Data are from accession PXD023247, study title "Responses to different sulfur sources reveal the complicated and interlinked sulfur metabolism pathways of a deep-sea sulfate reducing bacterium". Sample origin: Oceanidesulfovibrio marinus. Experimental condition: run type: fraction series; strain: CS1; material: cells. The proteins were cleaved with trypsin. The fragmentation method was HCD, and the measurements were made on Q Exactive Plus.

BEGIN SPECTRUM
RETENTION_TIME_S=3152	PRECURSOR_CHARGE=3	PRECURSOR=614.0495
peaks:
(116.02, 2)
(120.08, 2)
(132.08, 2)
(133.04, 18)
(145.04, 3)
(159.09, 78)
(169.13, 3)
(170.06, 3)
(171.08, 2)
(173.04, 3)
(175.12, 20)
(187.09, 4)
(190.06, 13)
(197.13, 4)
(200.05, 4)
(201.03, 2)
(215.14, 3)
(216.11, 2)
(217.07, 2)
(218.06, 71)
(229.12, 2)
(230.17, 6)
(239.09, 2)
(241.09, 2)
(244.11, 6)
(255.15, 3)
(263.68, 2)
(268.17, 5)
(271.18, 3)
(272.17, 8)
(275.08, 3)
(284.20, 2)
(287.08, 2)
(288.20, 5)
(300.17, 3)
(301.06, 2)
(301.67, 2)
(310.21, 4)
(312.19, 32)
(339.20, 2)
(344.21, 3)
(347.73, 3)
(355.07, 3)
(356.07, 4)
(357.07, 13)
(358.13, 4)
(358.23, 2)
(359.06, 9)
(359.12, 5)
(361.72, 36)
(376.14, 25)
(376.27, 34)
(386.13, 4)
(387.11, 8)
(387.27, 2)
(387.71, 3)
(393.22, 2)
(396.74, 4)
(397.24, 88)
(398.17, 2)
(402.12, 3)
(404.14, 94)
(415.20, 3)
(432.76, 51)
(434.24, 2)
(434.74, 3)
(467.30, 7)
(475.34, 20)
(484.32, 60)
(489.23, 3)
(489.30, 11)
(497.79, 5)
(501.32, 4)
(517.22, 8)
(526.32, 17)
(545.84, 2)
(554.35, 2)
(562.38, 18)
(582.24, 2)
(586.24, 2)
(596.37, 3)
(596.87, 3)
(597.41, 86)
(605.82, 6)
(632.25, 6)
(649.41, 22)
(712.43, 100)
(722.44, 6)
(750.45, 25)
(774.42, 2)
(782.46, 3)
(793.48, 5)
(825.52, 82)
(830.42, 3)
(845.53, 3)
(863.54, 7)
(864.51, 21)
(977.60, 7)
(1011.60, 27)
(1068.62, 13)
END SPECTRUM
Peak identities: 230.17 [whole tag], 358.23 [b2], 376.27 [y1], 475.34 [y2], 526.32 [b4], 562.38 [y3], 649.41 [y4], 722.44 [b6], 750.45 [y5], 793.48 [b7], 845.53 [y6-H2O], 863.54 [y6], 864.51 [b8], 977.60 [b9]
Sequence: (+229.16)-GAPAPVAALLTSSVK(+229.16)
Certainty: probable, 90%
Competing matches: n/a
Precursor error: +1.7 ppm
Share of listed intensity explained: 14%
Bond coverage: 11 of 14
Order not shown by the fragments: G1-A2, P3-A4, P5-V6